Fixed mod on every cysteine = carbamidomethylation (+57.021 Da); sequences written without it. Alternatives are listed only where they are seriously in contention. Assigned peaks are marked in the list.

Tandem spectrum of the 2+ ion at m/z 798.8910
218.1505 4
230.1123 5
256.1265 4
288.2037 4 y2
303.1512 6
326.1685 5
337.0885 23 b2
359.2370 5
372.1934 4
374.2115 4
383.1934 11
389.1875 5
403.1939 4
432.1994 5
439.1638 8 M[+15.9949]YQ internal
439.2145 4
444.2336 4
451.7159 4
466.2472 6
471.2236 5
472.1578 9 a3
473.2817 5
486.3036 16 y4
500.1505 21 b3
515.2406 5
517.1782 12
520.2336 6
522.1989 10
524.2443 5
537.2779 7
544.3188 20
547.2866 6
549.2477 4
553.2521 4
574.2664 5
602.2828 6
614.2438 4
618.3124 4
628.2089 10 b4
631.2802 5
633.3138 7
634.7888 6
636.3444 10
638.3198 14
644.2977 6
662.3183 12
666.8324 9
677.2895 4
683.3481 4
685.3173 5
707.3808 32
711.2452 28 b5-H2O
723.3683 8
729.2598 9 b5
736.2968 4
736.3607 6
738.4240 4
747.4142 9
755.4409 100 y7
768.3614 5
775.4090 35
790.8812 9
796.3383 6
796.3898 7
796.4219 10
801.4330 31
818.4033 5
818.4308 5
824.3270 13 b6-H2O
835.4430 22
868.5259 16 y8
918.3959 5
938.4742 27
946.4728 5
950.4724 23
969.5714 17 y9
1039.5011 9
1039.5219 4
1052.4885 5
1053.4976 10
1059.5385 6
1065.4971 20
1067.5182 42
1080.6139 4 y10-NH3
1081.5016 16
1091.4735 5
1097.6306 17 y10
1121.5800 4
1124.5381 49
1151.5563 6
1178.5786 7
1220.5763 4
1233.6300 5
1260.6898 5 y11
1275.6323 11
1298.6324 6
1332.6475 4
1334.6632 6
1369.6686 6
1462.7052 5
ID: [+42.0106]-M[+15.9949]M[+15.9949]YQTIPTAPTIR (99%)
PTMs: acetylation on the N-terminus, oxidation on M1 and oxidation on M2; Chemical formula: C69H113N17O22S2; Theoretical neutral mass: 1595.7688 Da; Precursor error: -0.8 ppm; Matched intensity: 28%; Cleavages seen: 7 of 12; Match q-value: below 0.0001; Protein: Appr-1-p processing enzyme family protein (At1g69340, Q94JV1); Precursor neutral mass: 1595.767 Da

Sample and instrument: The sample comes from Arabidopsis thaliana. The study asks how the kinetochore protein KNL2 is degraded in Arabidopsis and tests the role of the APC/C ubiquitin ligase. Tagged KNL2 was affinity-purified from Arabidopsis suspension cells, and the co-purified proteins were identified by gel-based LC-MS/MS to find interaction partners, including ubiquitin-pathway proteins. Sample conditions: extract: IgG bead affinity purification, in-gel tryptic digest. The digesting enzyme was trypsin. Spectra were acquired on maXis.